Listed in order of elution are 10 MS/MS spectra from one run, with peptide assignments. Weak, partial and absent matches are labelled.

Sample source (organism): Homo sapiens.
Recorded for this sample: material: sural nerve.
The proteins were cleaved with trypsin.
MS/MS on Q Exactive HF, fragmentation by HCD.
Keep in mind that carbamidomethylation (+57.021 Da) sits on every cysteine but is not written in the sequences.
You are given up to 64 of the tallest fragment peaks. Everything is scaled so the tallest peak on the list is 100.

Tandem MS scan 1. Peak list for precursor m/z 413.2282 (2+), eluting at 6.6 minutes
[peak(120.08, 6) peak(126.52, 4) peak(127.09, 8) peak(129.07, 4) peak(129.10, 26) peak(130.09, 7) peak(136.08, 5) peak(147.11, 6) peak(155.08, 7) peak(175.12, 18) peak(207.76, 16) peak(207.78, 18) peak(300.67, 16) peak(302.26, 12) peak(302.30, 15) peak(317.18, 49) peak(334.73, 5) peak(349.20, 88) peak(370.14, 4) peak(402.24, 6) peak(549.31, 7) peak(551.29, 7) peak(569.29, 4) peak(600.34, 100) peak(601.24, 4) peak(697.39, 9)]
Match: AGPP[Oxidation]GLP[Oxidation]GK
P(correct): 65%
Competing matches: none of these, probability 35%
Interpreted peaks:
147.11 → y1+
317.18 → y3+
600.34 → y6+
300.67 → y6++
697.39 → y7+
349.20 → y7++
129.07 → b2+
129.10 → y1-H2O+
130.09 → y1-NH3+
127.09 → int(GP-CO)
155.08 → int(GP)
551.29 → int(PP[Oxidation]GLP[Oxidation]G)

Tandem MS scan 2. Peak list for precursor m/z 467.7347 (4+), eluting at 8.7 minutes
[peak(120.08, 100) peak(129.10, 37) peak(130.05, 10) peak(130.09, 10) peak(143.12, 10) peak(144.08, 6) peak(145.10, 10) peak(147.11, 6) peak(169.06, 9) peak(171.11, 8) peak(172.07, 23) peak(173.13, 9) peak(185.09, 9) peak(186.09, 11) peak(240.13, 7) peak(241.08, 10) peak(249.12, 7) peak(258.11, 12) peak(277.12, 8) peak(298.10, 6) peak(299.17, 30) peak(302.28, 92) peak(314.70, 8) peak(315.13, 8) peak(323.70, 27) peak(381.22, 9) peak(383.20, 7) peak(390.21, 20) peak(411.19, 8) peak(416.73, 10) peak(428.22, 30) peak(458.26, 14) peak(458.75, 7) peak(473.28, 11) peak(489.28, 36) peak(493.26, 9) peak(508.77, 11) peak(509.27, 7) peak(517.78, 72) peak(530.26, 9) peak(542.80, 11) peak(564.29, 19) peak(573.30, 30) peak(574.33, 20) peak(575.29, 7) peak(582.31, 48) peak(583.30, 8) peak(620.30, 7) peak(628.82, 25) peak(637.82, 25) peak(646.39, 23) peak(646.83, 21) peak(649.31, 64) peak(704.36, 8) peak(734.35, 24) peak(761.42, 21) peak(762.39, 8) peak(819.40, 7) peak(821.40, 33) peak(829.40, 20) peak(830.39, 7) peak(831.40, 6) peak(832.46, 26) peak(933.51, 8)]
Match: LGQEFEETTADNRKTK picked at isotope +1
P(correct): 99%
Competing matches: none
Calculated monoisotopic mass: 1865.9119 Da
Interpreted peaks:
147.11 → y1+
646.39 → y5+
323.70 → y5++
761.42 → y6+
381.22 → y6++
832.46 → y7+
416.73 → y7++
933.51 → y8+
517.78 → y9++
582.31 → y10++
646.83 → y11++
171.11 → b2+
299.17 → b3+
428.22 → b4+
575.29 → b5+
129.10 → y1-H2O+
130.09 → y1-NH3+
314.70 → y5-H2O++
458.26 → y8-H2O++
458.75 → y8-NH3++
508.77 → y9-H2O++
509.27 → y9-NH3++
573.30 → y10-H2O++
637.82 → y11-H2O++
411.19 → b4-NH3+
143.12 → a2+
186.09 → int(GQ)
249.12 → int(EF-CO)
258.11 → int(QE)
277.12 → int(EF)
315.13 → int(GQE)
120.08 → F immonium

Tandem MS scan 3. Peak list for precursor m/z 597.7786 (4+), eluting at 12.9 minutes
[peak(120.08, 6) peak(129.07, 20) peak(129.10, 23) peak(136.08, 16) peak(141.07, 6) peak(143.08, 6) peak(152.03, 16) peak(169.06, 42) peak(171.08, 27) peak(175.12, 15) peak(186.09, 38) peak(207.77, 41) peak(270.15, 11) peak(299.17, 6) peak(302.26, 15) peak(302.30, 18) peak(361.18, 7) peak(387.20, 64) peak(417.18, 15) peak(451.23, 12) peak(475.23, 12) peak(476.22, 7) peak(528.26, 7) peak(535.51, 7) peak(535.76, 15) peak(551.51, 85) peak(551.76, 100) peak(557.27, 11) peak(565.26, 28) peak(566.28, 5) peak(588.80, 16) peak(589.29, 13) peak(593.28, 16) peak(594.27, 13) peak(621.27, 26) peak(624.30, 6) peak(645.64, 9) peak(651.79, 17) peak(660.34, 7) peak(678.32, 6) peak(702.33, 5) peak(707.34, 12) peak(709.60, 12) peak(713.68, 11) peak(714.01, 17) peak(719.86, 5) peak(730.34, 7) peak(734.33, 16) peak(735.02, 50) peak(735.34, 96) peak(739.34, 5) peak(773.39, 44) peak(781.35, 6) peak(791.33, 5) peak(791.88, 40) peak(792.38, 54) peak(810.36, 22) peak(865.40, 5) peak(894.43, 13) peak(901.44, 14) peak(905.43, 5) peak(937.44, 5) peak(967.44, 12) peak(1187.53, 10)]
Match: GQP[Oxidation]GVM[Oxidation]GFP[Oxidation]GPKGNDGAP[Oxidation]GKNGER
P(correct): 65%
Competing matches: none of these, probability 35%
Interpreted peaks:
175.12 → y1+
361.18 → y3+
475.23 → y4+
660.34 → y6+
773.39 → y7+
387.20 → y7++
901.44 → y9+
451.23 → y9++
1187.53 → y12+
594.27 → y12++
791.88 → y16++
528.26 → y16+++
865.40 → y17++
967.44 → y19++
678.32 → y20+++
735.02 → y22+++
551.51 → y22++++
186.09 → b2+
169.06 → b2-NH3+
593.28 → parent-H2O++++
270.15 → int(P[Oxidation]GV)
299.17 → int(P[Oxidation]GK)
417.18 → int(P[Oxidation]GVM[Oxidation])
621.27 → int(P[Oxidation]GVM[Oxidation]GF)
120.08 → F immonium
551.76 → y22++++ iso1

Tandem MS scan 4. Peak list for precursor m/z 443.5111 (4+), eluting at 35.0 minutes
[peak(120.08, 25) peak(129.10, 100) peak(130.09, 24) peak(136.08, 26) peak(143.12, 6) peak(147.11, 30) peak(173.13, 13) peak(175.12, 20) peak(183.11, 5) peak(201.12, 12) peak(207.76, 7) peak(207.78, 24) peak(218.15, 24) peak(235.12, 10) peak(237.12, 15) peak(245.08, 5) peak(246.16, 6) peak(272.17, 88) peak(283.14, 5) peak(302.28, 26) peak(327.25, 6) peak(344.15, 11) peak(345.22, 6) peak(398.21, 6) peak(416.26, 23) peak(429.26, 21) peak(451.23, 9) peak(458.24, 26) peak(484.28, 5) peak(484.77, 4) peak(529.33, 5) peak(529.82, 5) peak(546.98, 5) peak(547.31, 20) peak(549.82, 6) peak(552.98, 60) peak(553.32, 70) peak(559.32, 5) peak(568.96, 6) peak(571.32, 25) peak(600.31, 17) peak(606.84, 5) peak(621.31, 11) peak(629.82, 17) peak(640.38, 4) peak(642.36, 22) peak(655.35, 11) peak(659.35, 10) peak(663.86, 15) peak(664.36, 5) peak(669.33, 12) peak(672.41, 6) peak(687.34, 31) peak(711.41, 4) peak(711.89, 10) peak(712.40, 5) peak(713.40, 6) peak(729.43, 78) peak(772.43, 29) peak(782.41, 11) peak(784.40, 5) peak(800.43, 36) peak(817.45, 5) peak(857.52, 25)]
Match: ISRVDAASLKGLNNLAK picked at isotope +1
P(correct): 99%
Competing matches: none
Calculated monoisotopic mass: 1769.0159 Da
Interpreted peaks:
147.11 → y1+
218.15 → y2+
559.32 → y5+
672.41 → y6+
729.43 → y7+
857.52 → y8+
429.26 → y8++
552.98 → y16+++
201.12 → b2+
571.32 → b5+
642.36 → b6+
713.40 → b7+
800.43 → b8+
549.82 → b11++
129.10 → y1-H2O+
130.09 → y1-NH3+
712.40 → y7-NH3+
183.11 → b2-H2O+
553.32 → b5-H2O+
782.41 → b8-H2O+
711.89 → b14-NH3++
173.13 → a2+
772.43 → a8+
458.24 → int(SRVD)

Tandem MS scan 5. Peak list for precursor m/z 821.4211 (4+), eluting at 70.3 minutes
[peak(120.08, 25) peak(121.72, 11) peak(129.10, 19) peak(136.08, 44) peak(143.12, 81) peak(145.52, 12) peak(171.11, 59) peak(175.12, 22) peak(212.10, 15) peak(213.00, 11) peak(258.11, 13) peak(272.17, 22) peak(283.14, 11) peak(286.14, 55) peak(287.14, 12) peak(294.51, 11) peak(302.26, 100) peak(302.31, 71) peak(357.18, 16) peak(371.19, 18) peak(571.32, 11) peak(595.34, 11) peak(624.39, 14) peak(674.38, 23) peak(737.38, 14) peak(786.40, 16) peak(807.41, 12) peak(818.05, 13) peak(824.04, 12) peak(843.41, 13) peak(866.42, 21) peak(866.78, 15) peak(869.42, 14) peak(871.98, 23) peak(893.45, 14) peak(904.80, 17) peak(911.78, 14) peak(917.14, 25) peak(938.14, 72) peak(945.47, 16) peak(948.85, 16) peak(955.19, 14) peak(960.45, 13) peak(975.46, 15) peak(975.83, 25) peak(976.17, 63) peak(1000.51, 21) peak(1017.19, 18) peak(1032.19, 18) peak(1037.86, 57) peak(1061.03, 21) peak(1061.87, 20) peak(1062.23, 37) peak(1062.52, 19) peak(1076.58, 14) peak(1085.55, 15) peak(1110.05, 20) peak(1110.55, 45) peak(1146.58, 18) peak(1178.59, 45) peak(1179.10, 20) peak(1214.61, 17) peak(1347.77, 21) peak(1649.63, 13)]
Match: VADALTNAVAHVDDM[Oxidation]PN[Deamidated]ALSALSDLHAHKLR
P(correct): 45%
Competing matches: VADALTNAVAHVDDMP[Oxidation]N[Deamidated]ALSALSDLHAHKLR, probability 15%; none of these, probability 40%
These differ only in where the modification sits.
Interpreted peaks (first sequence):
175.12 → y1+
624.39 → y5+
1076.58 → y9+
595.34 → y10++
1347.77 → y12+
674.38 → y12++
1061.03 → y19++
1110.55 → y20++
1179.10 → y21++
786.40 → y21+++
1214.61 → y22++
866.78 → y24+++
904.80 → y25+++
976.17 → y27+++
1061.87 → y30+++
171.11 → b2+
286.14 → b3+
357.18 → b4+
143.12 → a2+
258.11 → int(ADA)
371.19 → int(ADAL)

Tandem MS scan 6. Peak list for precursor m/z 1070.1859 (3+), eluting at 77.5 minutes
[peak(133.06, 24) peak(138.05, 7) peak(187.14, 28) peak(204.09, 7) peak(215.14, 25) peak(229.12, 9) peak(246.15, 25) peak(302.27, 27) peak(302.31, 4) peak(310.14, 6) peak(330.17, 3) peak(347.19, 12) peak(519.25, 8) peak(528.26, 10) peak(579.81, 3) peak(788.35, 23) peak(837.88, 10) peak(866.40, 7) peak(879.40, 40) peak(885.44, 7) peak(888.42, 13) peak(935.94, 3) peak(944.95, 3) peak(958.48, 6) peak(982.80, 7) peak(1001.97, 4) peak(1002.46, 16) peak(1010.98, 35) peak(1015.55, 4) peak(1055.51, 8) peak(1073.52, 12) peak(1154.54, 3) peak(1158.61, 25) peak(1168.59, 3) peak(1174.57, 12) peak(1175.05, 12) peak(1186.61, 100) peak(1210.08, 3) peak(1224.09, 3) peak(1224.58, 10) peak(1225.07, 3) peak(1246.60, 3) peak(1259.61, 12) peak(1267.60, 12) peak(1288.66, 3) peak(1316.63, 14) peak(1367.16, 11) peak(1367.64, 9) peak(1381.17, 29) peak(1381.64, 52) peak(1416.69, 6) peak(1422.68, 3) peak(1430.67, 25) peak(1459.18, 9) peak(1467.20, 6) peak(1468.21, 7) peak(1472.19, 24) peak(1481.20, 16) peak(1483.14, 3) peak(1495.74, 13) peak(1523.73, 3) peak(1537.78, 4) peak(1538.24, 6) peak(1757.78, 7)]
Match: LDGNRISETSLPPDMYECLRVANEVTLN picked at isotope +2
P(correct): 99%
Competing matches: none
Calculated monoisotopic mass: 3205.5384 Da
Interpreted peaks:
133.06 → y1+
246.15 → y2+
347.19 → y3+
1015.55 → y9+
1288.66 → y11+
1010.98 → y17++
229.12 → b2+
885.44 → b8+
1073.52 → b10+
1186.61 → b11+
1495.74 → b14+
1174.57 → b20++
1224.09 → b21++
1259.61 → b22++
1316.63 → b23++
1381.17 → b24++
1430.67 → b25++
1481.20 → b26++
330.17 → y3-NH3+
1001.97 → y17-H2O++
1002.46 → y17-NH3++
1538.24 → y27-H2O++
1055.51 → b10-H2O+
528.26 → b10-H2O++
1168.59 → b11-H2O+
1472.19 → b26-H2O++
1158.61 → a11+
187.14 → int(TL-CO)
215.14 → int(TL)
310.14 → int(PPD)
1224.58 → b21++ iso1

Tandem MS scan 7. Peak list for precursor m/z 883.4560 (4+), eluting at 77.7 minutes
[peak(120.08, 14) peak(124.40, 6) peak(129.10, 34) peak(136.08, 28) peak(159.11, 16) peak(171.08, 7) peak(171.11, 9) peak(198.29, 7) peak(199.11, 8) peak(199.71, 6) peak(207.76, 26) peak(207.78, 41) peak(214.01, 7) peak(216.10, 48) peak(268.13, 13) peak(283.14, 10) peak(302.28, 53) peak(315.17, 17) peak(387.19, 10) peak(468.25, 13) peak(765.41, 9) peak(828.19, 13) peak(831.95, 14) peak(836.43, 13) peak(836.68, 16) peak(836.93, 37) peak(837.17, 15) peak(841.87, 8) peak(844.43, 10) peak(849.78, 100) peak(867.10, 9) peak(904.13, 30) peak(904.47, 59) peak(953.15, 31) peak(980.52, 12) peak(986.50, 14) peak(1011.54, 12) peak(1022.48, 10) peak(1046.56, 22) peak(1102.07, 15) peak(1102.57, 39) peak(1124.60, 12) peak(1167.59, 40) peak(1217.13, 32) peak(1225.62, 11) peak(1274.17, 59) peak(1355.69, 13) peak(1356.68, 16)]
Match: SVPTSTVFYPSDGVATEKAVELAANTKGICFIR picked at isotope +2
P(correct): 90%
Competing matches: none
Calculated monoisotopic mass: 3527.7970 Da
Interpreted peaks:
765.41 → y6+
831.95 → y15++
1046.56 → y19++
1124.60 → y21++
1225.62 → y23++
1274.17 → y24++
849.78 → y24+++
1355.69 → y25++
904.13 → y25+++
953.15 → y26+++
836.43 → y31++++
1217.13 → y23-NH3++
159.11 → a2+
120.08 → F immonium
136.08 → Y immonium
836.68 → y31++++ iso1
836.93 → y31++++ iso2
837.17 → y31++++ iso3

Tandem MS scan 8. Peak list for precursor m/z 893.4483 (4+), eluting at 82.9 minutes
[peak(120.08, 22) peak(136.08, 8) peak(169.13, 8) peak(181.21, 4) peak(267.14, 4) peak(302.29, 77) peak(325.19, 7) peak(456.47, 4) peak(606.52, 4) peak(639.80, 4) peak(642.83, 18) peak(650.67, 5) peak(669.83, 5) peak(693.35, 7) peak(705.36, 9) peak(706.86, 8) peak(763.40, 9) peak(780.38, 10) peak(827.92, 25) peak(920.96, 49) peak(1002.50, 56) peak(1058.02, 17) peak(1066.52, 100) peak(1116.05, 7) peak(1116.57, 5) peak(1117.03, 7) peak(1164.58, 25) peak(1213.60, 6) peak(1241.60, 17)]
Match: KASYSGVSLFSNPVQYWEIQPSTFRCVYVR picked at isotope +2
P(correct): 90%
Competing matches: none
Calculated monoisotopic mass: 3567.7609 Da
Interpreted peaks:
642.83 → y10++
706.86 → y11++
763.40 → y12++
827.92 → y13++
920.96 → y14++
1002.50 → y15++
1066.52 → y16++
1116.05 → y17++
1164.58 → y18++
693.35 → b7+
780.38 → b8+
1241.60 → b12+
669.83 → b13++
1058.02 → y16-NH3++
325.19 → int(PVQ)
120.08 → F immonium
136.08 → Y immonium

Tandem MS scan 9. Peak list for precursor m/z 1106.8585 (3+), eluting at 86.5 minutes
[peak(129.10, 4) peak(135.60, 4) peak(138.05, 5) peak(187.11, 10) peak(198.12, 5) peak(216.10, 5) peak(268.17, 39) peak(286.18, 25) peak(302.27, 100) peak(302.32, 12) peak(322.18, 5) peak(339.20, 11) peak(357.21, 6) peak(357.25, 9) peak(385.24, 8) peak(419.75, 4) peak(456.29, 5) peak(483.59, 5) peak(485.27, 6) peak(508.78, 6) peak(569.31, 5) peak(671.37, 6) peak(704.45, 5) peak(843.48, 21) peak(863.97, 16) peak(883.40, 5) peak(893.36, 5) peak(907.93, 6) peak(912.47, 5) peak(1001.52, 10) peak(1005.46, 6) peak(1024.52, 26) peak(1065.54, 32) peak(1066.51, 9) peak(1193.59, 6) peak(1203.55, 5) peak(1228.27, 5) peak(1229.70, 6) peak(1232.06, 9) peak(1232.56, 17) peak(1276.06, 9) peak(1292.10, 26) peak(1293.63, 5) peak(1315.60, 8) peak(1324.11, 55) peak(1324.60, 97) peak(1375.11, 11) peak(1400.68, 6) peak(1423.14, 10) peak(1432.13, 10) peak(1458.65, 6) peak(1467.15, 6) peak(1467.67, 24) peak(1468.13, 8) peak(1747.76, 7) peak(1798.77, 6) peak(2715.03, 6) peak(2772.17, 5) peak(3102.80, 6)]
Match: none found

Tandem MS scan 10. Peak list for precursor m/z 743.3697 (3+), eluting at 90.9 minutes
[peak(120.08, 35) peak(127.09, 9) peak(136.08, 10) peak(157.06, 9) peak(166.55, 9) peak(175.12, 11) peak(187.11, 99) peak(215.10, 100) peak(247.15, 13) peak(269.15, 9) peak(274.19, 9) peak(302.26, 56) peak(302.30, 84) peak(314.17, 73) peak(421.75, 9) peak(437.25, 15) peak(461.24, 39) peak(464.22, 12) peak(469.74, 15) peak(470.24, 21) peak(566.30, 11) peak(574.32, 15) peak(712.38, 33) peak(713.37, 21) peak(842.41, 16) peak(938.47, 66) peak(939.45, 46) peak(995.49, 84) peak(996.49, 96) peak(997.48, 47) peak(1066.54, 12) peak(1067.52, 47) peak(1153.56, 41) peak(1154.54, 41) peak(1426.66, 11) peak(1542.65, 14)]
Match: DVVFLIDGSQSAGPEFQ[Deamidated]YVR
P(correct): 75%
Competing matches: DVVFLIDGSQSAGPEFQYVR picked at isotope +1, probability 15%; DVVFLIDGSQ[Deamidated]SAGPEFQYVR, probability 5%
Interpreted peaks (first sequence):
175.12 → y1+
274.19 → y2+
437.25 → y3+
566.30 → y4+
713.37 → y5+
842.41 → y6+
939.45 → y7+
470.24 → y7++
996.49 → y8+
1067.52 → y9+
1154.54 → y10+
1426.66 → y13+
215.10 → b2+
314.17 → b3+
461.24 → b4+
574.32 → b5+
187.11 → a2+
247.15 → int(VF)
120.08 → F immonium
136.08 → Y immonium